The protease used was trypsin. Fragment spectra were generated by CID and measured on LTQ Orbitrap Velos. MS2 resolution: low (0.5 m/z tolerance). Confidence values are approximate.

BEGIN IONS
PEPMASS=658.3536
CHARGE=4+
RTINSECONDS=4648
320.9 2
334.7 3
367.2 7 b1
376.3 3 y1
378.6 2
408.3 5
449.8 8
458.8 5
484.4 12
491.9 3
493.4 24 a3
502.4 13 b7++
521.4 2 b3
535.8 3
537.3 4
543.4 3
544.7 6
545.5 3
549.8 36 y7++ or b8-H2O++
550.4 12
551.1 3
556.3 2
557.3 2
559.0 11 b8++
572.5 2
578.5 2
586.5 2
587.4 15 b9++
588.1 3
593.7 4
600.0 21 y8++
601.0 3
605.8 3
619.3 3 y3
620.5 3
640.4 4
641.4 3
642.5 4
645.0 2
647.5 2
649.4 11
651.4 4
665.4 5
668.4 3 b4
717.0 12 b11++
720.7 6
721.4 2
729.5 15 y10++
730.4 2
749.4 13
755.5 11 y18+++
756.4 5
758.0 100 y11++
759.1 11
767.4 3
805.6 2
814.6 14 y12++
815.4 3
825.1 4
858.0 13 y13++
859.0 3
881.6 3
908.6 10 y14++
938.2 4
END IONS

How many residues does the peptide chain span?
Residue count: 19.

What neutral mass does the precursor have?
2629.385 Da, which is the difference m/z − 1.00728 multiplied by 4.

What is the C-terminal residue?
Residue: lysine (K).

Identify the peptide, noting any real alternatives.
[TMT6plex]-HPGFFTSIGQMTDLIHNEK[TMT6plex] (confident)

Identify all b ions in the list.
b1, b3, b4, b7, b8, b9 and b11.

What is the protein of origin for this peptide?
Prolyl 4-hydroxylase subunit alpha-1 (P4ha1, Q60715), residues 18 to 36.